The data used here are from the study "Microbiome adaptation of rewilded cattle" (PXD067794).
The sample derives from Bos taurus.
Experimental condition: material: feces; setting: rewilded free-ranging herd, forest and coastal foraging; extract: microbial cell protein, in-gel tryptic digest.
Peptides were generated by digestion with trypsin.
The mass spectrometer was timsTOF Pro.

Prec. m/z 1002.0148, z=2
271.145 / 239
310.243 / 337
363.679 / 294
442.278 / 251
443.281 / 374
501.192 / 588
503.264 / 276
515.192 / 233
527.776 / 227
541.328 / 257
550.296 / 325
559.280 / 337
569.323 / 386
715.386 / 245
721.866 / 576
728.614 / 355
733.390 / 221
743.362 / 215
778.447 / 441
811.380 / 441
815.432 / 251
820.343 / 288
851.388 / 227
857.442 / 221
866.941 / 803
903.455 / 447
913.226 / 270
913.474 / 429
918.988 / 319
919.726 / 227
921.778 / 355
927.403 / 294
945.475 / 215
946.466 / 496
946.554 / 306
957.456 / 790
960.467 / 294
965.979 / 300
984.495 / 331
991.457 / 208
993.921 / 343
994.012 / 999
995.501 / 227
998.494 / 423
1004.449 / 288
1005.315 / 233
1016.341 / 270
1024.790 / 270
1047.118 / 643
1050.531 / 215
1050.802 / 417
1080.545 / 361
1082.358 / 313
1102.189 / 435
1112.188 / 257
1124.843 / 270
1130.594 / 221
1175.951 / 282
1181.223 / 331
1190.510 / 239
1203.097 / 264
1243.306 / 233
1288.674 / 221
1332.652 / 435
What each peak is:
442.278 → y4
743.362 → y7 +DGE
913.474 → y9 +AV
1288.674 → y12 +FDI
866.941 → y16^2
271.145 → b2 +[Carbamidomethyl]-VN
715.386 → b6
550.296 → b5-H2O
Putative peptide: [Carbamidomethyl]-VNPTVFFDIAVDGEPLGR
Assignment confidence: 0.35
Could also be: other (prob. 0.65)
Neutral mass: 2002.015 Da